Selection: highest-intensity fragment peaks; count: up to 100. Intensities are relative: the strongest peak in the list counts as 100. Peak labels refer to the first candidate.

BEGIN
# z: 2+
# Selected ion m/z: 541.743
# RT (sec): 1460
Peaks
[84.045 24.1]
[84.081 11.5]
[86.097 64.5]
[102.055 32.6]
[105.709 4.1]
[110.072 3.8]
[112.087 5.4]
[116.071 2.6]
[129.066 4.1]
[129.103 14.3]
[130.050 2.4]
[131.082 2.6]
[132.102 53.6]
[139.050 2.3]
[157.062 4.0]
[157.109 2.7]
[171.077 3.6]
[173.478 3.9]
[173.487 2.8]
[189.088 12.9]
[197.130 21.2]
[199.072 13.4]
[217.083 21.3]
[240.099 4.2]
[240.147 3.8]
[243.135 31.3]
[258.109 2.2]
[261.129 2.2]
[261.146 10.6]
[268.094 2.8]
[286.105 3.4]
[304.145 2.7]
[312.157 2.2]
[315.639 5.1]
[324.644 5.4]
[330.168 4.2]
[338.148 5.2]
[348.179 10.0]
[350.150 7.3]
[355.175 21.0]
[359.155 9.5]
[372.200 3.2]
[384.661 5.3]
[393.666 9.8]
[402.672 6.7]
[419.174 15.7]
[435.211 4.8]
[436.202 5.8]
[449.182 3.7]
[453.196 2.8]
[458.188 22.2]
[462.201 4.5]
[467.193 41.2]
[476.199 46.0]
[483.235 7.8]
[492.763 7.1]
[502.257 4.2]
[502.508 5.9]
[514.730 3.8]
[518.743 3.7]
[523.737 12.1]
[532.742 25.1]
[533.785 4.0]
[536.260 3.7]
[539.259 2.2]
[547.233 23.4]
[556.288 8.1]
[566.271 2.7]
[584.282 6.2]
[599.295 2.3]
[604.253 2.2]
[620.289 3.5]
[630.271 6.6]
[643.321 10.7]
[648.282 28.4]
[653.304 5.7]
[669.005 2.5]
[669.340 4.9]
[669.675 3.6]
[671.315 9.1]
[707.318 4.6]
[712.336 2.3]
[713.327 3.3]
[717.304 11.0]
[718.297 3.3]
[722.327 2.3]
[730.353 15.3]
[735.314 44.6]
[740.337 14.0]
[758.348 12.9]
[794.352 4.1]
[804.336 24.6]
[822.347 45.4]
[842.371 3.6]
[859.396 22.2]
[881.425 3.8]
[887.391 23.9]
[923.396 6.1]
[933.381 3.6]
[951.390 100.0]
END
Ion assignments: y1+ 132.10, y2+ 261.15, y3+ 348.18, y4+ 435.21, y5+ 536.26, b2+ 304.15, b3+ 419.17, b4+ 547.23, b5+ 648.28, b5++ 324.64, b6+ 735.31, b7+ 822.35, b8+ 951.39, b8++ 476.20, y2-H2O+ 243.14, y3-H2O+ 330.17, b2-CH4SO+ 240.15, b3-CH4SO+ 355.18, b4-CH4SO+ 483.24, b5-CH4SO+ 584.28, b5-H2O+ 630.27, b5-H2O++ 315.64, b6-CH4SO+ 671.32, b6-H2O+ 717.30, b6-H2O++ 359.16, b7-CH4SO+ 758.35, b7-H2O+ 804.34, b7-H2O++ 402.67, b8-CH4SO+ 887.39, b8-H2O+ 933.38, b8-H2O++ 467.19, a5+ 620.29, a6+ 707.32, a7+ 794.35, a8+ 923.40, p-H2O++ 532.74, TS-H2O internal 171.08, TS internal 189.09, SE-H2O internal 199.07, SE internal 217.08, immonium E-H2O 84.05, immonium L/I 86.10, immonium E 102.06, immonium R-NH3 112.09
Peptide: RM[+15.9949]DQTSSEI
Match confidence: very high, 99%
Modifications: oxidation on M2
Molecular formula: C41H71N13O19S
Calculated monoisotopic mass: 1081.4710 Da
Cleavages seen: 7 of 8
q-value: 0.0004
Taxon: Homo sapiens

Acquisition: This sample is of Homo sapiens origin. Conditions of this sample: run type: fraction series; strain: SK-N-MC expressing HLA-A*02:01; material: cells; health: Ewing sarcoma; treatment: interferon gamma; dose: 100 IU/mL; time: 24 h; extract: HLA class I peptides (bb7.2 immunoprecipitation); fraction: 10. The experiment did not involve protease digestion of the sample. Acquired on Orbitrap Fusion with HCD.